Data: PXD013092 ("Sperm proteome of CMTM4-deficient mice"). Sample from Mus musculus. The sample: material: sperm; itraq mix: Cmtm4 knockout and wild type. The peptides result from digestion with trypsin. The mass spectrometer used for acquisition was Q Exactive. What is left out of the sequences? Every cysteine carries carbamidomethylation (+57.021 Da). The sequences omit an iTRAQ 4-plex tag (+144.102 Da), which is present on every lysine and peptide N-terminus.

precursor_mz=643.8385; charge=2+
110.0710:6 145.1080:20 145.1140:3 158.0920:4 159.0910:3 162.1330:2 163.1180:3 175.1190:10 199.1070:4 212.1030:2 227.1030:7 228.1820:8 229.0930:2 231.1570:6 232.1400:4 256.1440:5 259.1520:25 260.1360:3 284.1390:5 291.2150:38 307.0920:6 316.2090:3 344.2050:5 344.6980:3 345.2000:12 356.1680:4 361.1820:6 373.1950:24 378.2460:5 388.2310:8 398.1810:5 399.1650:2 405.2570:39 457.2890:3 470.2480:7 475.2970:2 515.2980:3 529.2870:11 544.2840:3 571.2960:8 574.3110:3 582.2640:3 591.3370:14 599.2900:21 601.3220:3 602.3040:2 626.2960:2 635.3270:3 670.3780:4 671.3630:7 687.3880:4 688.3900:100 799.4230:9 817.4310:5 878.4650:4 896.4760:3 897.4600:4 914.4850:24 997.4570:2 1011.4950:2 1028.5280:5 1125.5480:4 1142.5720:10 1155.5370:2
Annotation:
688.3900 y_4
405.2570 y_2
291.2150 y_1
259.1520 b_1
373.1950 b_2
914.4850 y_6
599.2900 b_4
145.1080 cleaved tag
591.3370 y_3
345.2000 a_2
799.4230 y_5-H2O
388.2310 y_2-NH3
571.2960 a_4
227.1030 int. PE
470.2480 b_3
671.3630 y_4-NH3
231.1570 a_1
256.1440 int. PW-CO
284.1390 int. PW
398.1810 int. PWN
817.4310 y_5
1028.5280 y_7
897.4600 y_6-NH3
356.1680 b_2-NH3
670.3780 y_4-H2O
199.1070 int. PE-CO
896.4760 y_6-H2O
159.0910 immonium W
344.6980 y_4^2+
582.2640 b_4-NH3
635.3270 p-NH3^2+
574.3110 y_3-NH3
212.1030 int. NP
1011.4950 y_7-NH3
Call: NNPEPWNK
Assignment confidence: 99%
Modified residues: only the fixed ones
Mass error: -2.7 ppm
Backbone bonds with an ion: 7 of 7
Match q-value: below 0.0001
Organism: Mus musculus
Measured neutral mass: 1285.662 Da